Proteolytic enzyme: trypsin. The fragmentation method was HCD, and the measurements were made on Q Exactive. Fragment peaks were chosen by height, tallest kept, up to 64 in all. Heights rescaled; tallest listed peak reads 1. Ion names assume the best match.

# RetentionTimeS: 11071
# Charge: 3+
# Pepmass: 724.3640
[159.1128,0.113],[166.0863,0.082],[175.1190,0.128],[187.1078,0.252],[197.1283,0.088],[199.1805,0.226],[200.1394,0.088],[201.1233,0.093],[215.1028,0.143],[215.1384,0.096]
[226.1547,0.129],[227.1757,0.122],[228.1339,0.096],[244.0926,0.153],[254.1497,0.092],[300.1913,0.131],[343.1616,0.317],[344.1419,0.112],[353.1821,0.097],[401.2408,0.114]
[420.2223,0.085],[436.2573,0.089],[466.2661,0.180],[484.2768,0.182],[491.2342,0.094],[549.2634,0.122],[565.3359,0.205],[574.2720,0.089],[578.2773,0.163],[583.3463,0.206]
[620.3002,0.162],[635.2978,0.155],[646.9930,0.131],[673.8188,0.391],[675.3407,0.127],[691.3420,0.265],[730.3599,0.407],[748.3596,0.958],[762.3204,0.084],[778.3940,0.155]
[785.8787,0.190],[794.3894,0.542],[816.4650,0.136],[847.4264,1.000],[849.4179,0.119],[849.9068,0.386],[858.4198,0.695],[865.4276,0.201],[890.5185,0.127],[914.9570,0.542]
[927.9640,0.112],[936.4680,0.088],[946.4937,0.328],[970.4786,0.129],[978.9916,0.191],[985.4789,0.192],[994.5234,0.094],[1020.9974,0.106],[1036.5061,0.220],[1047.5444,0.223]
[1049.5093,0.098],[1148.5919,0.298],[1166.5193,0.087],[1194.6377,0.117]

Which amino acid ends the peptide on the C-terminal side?
Arginine, R.

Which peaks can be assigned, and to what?
* 175.1190 = y1 +R
* 574.2720 = y9²⁺
* 673.8188 = y11²⁺ +AQ
* 730.3599 = y12²⁺ +L
* 794.3894 = y13²⁺ +Q
* 858.4198 = y14²⁺ +Q
* 914.9570 = y15²⁺ +L
* 978.9916 = y16²⁺ +Q
* 1036.5061 = y17²⁺ +D
* 691.3420 = y17³⁺
* 215.1028 = b2 +VD
* 343.1616 = b3 +Q
* 785.8787 = y13-NH3²⁺
* 849.4179 = y14-H2O²⁺
* 849.9068 = y14-NH3²⁺
* 970.4786 = y16-NH3²⁺
* 187.1078 = a2

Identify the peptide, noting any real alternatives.
VDQLQQLAQSLEDDEQRR (firm)